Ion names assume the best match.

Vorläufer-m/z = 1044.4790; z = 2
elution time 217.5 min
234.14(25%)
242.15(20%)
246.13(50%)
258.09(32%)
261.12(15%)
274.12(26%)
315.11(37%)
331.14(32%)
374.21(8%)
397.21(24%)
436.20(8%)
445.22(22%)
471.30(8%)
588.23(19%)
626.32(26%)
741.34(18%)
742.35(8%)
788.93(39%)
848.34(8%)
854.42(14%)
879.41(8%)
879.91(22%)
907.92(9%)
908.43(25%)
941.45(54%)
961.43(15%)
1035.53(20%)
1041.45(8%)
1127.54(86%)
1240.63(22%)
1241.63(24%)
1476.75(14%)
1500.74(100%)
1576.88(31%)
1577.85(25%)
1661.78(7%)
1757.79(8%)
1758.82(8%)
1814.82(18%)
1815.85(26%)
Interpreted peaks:
234.14: y2
246.13: a2
258.09: internal PC(cam)
261.12: internal PY
274.12: b2
315.11: internal GPC(cam)
331.14: b3
374.21: internal PYI
397.21: y3
588.23: b5
626.32: y5
741.34: y6
742.35: y12-NH3++
848.34: b7
854.42: y7
879.41: y14++
907.92: y15++
941.45: y8
961.43: b8
1127.54: y9
1240.63: y10
1241.63: y10 isotope
1500.74: y12
1814.82: y15
Interpretation: C(cam)LGPC(cam)PYIWSLDTQYSK (prob. 99%)
Calculated mass: 2086.9492 Da; Backbone bonds with an ion: 11 of 16; From protein: Transforming growth factor beta-1 proprotein (TGFB1, P01137); Protein positions: 322-338; Order not fixed by the main ion series: C1-L2, P4-C5, P6-Y7, T13-Q14, S16-K17

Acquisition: The sample material stems from Homo sapiens. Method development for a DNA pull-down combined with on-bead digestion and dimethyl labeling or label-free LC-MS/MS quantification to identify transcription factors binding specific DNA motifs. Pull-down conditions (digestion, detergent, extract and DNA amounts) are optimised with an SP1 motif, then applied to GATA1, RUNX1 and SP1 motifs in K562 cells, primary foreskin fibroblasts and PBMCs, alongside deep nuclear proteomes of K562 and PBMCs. Recorded for this sample: material: peripheral blood mononuclear cell nuclear extract; treatment: none (nuclear proteome); extract: nuclear extract, FASP digest; method: label-free, SAX fractionation; fraction: SAX pH 6. Note that fragmentation was by HCD.